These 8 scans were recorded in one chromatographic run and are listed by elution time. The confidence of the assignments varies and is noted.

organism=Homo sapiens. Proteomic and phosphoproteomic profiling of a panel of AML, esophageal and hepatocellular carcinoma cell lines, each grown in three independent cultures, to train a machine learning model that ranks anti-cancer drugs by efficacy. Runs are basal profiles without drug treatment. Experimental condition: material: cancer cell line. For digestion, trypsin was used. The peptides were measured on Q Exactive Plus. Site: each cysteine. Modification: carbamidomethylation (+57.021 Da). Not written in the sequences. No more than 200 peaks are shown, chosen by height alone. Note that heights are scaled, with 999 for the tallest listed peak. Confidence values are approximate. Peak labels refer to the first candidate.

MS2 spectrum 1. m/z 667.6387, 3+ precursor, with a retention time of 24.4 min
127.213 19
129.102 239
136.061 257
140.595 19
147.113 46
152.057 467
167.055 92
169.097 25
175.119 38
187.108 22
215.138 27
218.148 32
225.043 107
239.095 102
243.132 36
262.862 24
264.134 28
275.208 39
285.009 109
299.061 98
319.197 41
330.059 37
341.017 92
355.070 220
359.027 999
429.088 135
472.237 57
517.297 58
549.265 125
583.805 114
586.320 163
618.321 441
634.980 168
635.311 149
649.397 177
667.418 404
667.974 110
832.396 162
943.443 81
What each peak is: {"147.11": "y1", "218.15": "y2", "319.20": "y3", "517.30": "y5", "832.40": "y8", "549.27": "y10^2", "129.10": "y1-H2O", "943.44": "y9-NH3", "472.24": "b9-H3PO4^2", "634.98": "parent-H3PO4^3", "635.31": "parent-H3PO4^3 isotope"}
Hits: {"KSHSS(ph)PSLHQDEAPTTAK": 0.40, "KSHS(ph)SPSLHQDEAPTTAK": 0.20, "KSHSSPS(ph)LHQDEAPTTAK": 0.15, "KS(ph)HSSPSLHQDEAPTTAK": 0.15}
The fragments leave the site open.

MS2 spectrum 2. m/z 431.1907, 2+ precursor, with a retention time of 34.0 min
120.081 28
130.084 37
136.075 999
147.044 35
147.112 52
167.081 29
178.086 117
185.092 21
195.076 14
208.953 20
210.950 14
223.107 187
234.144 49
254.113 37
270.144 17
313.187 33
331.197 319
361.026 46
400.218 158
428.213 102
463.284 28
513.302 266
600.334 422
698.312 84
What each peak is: {"147.11": "y1", "234.14": "y2", "331.20": "y3", "698.31": "y6", "130.08": "y1-NH3", "313.19": "y3-H2O", "400.22": "y4-H3PO4", "513.30": "y5-H3PO4", "600.33": "y6-H3PO4", "223.11": "a2", "167.08": "int(PS-H2O)", "185.09": "int(PS)", "136.08": "imm(Y)"}
Hits: {"YSLS(ph)PSK": 0.98}

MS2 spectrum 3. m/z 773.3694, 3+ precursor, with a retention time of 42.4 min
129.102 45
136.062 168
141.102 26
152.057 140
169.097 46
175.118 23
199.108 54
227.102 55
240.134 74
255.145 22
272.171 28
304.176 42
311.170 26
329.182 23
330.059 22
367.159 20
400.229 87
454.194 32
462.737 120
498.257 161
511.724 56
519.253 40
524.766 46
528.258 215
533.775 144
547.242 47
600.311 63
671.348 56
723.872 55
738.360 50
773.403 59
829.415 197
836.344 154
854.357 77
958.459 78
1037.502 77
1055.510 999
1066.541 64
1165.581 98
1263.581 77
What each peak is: {"175.12": "y1", "272.17": "y2", "400.23": "y4", "600.31": "y6", "671.35": "y7", "829.42": "y9", "958.46": "y10", "1055.51": "y11", "528.26": "y11^2", "304.18": "b2", "854.36": "b7", "511.72": "b9^2", "547.24": "b10^2", "1263.58": "b12", "255.15": "y2-NH3", "1037.50": "y11-H2O", "519.25": "y11-H2O^2", "723.87": "y16-H2O^2", "836.34": "b7-H2O", "462.74": "b9-H3PO4^2", "498.26": "b10-H3PO4^2", "1066.54": "b11-H3PO4", "533.78": "b11-H3PO4^2", "141.10": "int(PA-CO)", "169.10": "int(PA)", "199.11": "int(PT)", "227.10": "int(PE)", "240.13": "int(PAA)", "311.17": "int(PAAA)"}
Hits: {"RFS(ph)QGPTPAAAVPEGTAAEGAPR": 0.80, "RFSQGPT(ph)PAAAVPEGTAAEGAPR": 0.20}
The fragments leave the site open.

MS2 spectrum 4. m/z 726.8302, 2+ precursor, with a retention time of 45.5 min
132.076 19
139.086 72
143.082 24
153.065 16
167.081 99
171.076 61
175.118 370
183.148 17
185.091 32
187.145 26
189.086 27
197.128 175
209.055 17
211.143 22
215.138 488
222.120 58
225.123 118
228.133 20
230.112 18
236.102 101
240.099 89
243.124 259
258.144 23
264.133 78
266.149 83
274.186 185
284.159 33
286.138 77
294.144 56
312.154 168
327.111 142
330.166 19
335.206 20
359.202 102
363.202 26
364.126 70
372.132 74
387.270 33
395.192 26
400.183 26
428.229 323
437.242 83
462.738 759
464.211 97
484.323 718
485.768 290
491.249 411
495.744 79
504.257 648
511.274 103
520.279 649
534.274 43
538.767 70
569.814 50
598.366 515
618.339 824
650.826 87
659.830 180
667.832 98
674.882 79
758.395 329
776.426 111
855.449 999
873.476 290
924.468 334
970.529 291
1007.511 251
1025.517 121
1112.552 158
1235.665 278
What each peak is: {"175.12": "y1", "274.19": "y2", "387.27": "y3", "484.32": "y4", "598.37": "y5", "758.40": "y6", "855.45": "y7", "428.23": "y7^2", "330.17": "b3", "924.47": "y8-H3PO4", "462.74": "y8-H3PO4^2", "1025.52": "y9-H3PO4", "1112.55": "y10-H3PO4", "225.12": "b2-H2O", "312.15": "b3-H2O", "215.14": "a2", "171.08": "int(ST-H2O)", "183.15": "int(PI-CO)", "189.09": "int(ST)", "211.14": "int(PI)", "372.13": "int(PCN)"}
Hits: {"ELSTS(ph)PCNPIVR": 0.98}

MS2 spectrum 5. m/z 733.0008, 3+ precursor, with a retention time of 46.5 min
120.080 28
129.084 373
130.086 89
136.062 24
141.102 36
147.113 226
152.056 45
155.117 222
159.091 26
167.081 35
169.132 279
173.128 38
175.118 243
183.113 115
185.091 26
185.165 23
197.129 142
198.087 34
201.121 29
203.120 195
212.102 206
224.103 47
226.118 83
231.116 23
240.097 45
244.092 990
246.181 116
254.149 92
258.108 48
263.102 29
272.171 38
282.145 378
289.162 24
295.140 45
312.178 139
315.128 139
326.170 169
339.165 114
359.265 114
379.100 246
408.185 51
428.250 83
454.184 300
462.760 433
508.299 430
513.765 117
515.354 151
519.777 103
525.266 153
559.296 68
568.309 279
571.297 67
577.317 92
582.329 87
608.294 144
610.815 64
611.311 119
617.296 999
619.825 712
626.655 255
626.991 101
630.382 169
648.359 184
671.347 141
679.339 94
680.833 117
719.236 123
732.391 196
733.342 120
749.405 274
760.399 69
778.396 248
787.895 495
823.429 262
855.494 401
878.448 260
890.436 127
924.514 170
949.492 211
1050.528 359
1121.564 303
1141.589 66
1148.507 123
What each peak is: {"175.12": "y1", "312.18": "y2", "508.30": "y4", "1148.51": "y10", "282.15": "b3", "339.17": "b4", "577.32": "y5-H3PO4", "289.16": "y5-H3PO4^2", "648.36": "y6-H3PO4", "749.41": "y7-H3PO4", "878.45": "y8-H3PO4", "949.49": "y9-H3PO4", "1050.53": "y10-H3PO4", "1121.56": "y11-H3PO4", "787.90": "y15-H3PO4^2", "183.11": "a2", "254.15": "a3", "244.09": "int(AGD)", "315.13": "int(AGDA)", "326.17": "int(PVE)", "525.27": "int(PVEQA)"}
Hits: {"(pyro)-QVAGDAPVEQATAETAS(ph)PVHR": 0.99}

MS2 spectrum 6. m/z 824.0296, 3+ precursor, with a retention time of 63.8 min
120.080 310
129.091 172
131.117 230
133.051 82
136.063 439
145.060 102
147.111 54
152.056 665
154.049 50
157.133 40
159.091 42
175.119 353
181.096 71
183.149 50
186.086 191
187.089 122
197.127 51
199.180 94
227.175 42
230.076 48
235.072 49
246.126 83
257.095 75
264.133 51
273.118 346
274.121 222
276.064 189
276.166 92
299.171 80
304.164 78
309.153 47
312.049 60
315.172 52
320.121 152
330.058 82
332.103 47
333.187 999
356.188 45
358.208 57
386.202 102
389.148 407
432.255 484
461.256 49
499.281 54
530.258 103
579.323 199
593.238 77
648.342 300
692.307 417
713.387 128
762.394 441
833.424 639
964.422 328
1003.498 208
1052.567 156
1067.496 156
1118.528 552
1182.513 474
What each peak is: {"175.12": "y1", "276.17": "y2", "333.19": "y3", "432.26": "y4", "579.32": "y5", "389.15": "b3", "593.24": "b5", "692.31": "b6", "964.42": "b9", "648.34": "y6-H3PO4", "762.39": "y7-H3PO4", "833.42": "y8-H3PO4", "1067.50": "y10-H3PO4", "1182.51": "y11-H3PO4", "246.13": "a2", "145.06": "int(SG)", "186.09": "int(GQ)", "199.18": "int(LI-CO)", "227.18": "int(LI)", "235.07": "int(SM(ox))", "273.12": "int(SGQ)", "276.06": "int(CD)", "299.17": "int(GQL)", "304.16": "int(FGV)", "386.20": "int(SGQL)", "120.08": "imm(F)"}
Hits: {"LCDFGVSGQLIDSM(ox)ANS(ph)FVGTR": 0.99}

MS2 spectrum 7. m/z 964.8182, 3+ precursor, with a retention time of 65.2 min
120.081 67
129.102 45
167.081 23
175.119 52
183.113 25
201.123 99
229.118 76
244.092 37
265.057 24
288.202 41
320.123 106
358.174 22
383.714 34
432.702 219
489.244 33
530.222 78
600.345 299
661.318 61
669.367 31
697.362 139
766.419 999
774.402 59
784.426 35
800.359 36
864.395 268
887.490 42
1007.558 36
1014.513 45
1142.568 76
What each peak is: {"175.12": "y1", "288.20": "y2", "600.35": "y5", "864.40": "y7", "432.70": "y7^2", "489.24": "y8^2", "229.12": "b2", "661.32": "b6", "774.40": "b7", "887.49": "b8", "669.37": "y6-H3PO4", "766.42": "y7-H3PO4", "383.71": "y7-H3PO4^2", "1007.56": "y9-H3PO4", "358.17": "b3-H2O", "530.22": "b5-H2O", "201.12": "a2", "244.09": "int(DQ)", "265.06": "int(PS(ph))", "320.12": "int(FGD)", "120.08": "imm(F)"}
Hits: {"EVFGDLLLTKPTEASADQLPS(ph)PSQLR": 0.90}

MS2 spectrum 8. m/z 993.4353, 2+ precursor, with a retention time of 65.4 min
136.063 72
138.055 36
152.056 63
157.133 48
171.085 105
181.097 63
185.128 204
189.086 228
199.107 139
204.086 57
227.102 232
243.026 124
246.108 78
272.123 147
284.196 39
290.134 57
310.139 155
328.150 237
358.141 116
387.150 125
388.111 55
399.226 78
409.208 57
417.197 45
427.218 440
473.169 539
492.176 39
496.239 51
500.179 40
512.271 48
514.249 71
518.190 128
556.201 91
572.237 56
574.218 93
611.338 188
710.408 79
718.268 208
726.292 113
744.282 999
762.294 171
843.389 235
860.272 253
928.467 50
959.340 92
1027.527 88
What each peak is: {"388.11": "y3", "860.27": "y7", "959.34": "y8", "185.13": "b2", "284.20": "b3", "611.34": "b6", "710.41": "b7", "1027.53": "b10", "189.09": "y2-H3PO4", "290.13": "y3-H3PO4", "762.29": "y7-H3PO4", "157.13": "a2", "310.14": "int(PTE-H2O)", "328.15": "int(PTE)", "358.14": "int(PEM)", "417.20": "int(TEVS)", "427.22": "int(VPTE)", "473.17": "int(PEMD)", "514.25": "int(PTEVS)", "574.22": "int(PEMDT)"}
Hits: {"LAVPTEVSTEVPEMDTS(ph)T": 0.50, "LAVPTEVSTEVPEMDTST(ph)": 0.25, "LAVPTEVSTEVPEMDT(ph)ST": 0.15}
The fragments leave the site open.